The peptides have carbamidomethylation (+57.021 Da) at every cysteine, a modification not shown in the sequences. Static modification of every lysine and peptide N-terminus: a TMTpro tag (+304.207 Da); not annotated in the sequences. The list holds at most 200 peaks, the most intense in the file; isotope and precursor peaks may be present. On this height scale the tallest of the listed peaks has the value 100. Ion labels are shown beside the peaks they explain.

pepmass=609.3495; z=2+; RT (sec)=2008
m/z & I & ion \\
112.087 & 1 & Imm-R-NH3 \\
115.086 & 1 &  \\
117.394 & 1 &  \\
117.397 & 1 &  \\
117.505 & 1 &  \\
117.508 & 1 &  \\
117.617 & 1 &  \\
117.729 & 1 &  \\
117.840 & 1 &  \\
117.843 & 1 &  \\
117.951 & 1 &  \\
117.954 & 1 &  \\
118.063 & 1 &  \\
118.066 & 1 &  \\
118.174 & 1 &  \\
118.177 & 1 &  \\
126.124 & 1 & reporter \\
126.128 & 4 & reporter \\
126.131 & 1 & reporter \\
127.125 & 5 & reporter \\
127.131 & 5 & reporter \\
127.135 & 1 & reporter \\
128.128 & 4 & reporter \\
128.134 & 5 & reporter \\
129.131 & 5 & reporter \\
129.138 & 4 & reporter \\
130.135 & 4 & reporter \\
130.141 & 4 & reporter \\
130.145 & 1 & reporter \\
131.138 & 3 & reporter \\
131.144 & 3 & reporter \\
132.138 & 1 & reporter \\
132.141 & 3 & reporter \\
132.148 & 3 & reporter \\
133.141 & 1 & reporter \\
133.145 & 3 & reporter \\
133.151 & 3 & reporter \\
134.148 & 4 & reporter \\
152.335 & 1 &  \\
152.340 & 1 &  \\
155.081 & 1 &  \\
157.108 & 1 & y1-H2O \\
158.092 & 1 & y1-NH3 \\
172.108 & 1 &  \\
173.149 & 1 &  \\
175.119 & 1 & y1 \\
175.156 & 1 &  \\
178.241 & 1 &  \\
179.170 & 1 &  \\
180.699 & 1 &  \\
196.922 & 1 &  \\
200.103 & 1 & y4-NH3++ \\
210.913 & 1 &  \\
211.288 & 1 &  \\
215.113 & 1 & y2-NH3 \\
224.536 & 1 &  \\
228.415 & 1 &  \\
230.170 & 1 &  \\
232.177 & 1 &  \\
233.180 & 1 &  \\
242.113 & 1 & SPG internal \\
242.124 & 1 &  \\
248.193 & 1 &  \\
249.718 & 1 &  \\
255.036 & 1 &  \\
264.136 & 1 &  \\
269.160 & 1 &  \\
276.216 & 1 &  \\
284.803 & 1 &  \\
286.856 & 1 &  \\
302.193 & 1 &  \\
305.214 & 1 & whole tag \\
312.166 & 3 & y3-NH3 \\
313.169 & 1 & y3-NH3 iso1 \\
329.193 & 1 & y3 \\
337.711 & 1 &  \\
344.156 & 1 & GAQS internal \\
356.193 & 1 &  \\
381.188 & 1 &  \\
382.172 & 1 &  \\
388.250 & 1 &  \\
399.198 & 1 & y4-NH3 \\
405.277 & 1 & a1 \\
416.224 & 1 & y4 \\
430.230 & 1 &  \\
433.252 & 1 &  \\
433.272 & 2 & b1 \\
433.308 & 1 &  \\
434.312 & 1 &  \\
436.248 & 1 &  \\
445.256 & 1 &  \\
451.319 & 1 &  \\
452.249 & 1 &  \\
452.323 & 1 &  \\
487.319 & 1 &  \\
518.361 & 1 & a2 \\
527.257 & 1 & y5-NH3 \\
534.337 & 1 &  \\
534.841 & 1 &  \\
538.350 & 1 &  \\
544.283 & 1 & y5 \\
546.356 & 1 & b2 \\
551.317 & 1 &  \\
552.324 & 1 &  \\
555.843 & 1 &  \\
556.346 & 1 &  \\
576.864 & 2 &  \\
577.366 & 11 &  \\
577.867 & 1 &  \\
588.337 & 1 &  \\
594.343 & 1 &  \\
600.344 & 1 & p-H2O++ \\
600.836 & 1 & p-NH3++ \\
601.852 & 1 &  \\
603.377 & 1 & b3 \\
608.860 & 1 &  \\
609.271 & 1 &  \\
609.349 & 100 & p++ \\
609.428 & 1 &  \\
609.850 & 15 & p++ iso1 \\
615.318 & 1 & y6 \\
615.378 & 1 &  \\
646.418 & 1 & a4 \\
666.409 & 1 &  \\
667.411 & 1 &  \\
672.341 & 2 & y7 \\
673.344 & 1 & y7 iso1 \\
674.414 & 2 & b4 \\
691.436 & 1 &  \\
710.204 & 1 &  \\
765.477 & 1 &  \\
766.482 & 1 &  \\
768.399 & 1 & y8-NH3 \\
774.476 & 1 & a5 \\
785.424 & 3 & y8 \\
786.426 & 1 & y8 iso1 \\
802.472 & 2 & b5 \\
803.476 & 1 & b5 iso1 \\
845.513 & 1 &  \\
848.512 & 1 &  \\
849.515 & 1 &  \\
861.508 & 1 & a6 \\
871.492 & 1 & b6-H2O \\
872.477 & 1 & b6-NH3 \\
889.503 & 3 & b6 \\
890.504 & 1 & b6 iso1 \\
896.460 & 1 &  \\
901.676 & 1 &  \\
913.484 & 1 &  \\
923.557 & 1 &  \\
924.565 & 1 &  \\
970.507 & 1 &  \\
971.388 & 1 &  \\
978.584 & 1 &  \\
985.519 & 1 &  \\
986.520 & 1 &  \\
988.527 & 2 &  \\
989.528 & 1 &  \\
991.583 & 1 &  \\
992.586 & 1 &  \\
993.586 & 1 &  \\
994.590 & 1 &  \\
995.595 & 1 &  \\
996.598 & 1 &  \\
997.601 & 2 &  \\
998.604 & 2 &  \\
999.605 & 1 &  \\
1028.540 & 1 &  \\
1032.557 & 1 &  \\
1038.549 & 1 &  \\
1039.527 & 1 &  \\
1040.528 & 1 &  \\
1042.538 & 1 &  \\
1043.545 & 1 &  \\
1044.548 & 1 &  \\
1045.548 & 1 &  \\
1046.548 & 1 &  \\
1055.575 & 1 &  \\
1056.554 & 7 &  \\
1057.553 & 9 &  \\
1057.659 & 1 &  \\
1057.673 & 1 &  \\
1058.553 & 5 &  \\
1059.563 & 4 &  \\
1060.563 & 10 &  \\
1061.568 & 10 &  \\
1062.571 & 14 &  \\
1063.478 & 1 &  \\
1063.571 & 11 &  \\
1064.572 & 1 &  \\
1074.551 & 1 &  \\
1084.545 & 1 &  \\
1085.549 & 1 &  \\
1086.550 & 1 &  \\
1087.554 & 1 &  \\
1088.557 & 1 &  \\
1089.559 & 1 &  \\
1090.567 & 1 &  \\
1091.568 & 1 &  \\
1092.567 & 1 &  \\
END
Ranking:
* QLGAQSPGR (confidence 99%)
Mods: only the fixed ones
Formula: C45[13C]7H89N15[15N]2O16
Calculated mass: 1216.6849 Da
Explained intensity: 61%
Cleavages seen: 7 of 8
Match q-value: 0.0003
Precursor neutral mass: 1216.684 Da
Order taken from the database: P7-G8

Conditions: Sample source (organism): Homo sapiens. Conditions of this sample: strain: GSC456; material: glioblastoma stem cells; health: glioblastoma; fraction: 04. The proteins were cleaved with trypsin. These are HCD spectra acquired on Orbitrap Fusion Lumos.